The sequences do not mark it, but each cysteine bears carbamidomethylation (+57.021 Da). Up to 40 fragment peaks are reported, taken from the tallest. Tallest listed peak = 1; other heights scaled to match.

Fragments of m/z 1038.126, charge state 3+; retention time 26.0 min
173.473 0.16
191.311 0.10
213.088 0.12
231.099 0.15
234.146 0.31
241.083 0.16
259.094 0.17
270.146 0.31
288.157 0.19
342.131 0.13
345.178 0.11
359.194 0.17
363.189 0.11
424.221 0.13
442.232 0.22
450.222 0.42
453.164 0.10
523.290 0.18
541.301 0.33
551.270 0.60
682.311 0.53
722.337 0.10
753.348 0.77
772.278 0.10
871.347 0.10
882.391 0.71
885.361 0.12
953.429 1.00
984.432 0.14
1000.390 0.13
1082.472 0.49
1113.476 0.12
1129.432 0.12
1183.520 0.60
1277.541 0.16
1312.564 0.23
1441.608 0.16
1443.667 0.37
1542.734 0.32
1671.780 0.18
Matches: {"SSIATVLETSHDSDVEEETEAEAMTSESK": "99%"}
Mods: none | Molecular formula: C125H202N32O58S | Intensity explained: 85% | Backbone bonds with an ion: 17 of 28 | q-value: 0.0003 | Protein's organism: Kuenenia stuttgartiensis
Identified fragments: y2 at 234.146, y3 at 363.189, y4 at 450.222, y5 at 551.270, y6 at 682.311, y7 at 753.348, y8 at 882.391, y9 at 953.429, y10 at 1082.472, y11 at 1183.520, y12 at 1312.564, y13 at 1441.608, y23++ at 1277.541, b3 at 288.157, b4 at 359.194, b14 at 1443.667, b14++ at 722.337, b15 at 1542.734, b16 at 1671.780, y3-H2O at 345.178, b3-H2O at 270.146, b5-H2O at 442.232, b6-H2O at 541.301, internal ET-H2O at 213.088, internal ET at 231.099, internal EE-H2O at 241.083, internal EE at 259.094

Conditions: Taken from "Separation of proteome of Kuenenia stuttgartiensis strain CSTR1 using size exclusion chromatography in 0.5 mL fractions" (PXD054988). The specimen is from Candidatus Kuenenia stuttgartensis. Sample conditions: run type: fraction series; strain: CSTR1; material: cell extract; extract: size exclusion fraction F3 (0.5 mL); fraction: F3. The proteins had been digested by trypsin. Data were collected with HCD fragmentation on Orbitrap Fusion.